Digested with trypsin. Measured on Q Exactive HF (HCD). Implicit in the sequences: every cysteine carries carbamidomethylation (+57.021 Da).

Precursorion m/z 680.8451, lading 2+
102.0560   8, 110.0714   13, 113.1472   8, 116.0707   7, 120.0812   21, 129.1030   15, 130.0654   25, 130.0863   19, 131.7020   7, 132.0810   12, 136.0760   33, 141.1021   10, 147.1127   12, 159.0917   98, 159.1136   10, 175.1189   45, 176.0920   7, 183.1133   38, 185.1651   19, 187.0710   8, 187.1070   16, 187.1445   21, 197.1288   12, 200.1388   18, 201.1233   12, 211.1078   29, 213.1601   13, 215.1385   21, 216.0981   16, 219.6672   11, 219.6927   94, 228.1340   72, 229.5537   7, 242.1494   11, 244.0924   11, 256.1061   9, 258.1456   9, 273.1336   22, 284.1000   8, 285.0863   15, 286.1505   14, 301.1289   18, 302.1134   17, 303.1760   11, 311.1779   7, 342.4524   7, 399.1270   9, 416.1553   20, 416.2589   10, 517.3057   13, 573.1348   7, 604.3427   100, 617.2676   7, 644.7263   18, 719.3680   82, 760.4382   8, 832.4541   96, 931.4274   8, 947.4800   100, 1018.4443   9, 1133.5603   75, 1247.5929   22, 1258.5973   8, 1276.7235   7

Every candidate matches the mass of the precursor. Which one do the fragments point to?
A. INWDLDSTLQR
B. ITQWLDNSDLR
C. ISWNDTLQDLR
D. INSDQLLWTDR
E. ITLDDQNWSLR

A. Matched b and y ions: 11 for A, 3 for B, 3 for C, 4 for D and 3 for E.

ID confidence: high
Marked peaks: y5 604.3427 | y8 947.4800 | Imm-W 159.0917 | y7 832.4541 | y6 719.3680 | y9 1133.5603 | b2 228.1340 | y1 175.1189 | b2-NH3 211.1078 | internal NW-CO 273.1336 | y10 1247.5929 | internal TL-CO 187.1445 | internal TL 215.1385 | internal NWD 416.1553 | internal NW 301.1289 | a2 200.1388 | internal WD 302.1134 | y2-NH3 286.1505 | y4 517.3057 | internal TL-H2O 197.1288 | y2 303.1760 | internal LQ 242.1494 | y3 416.2589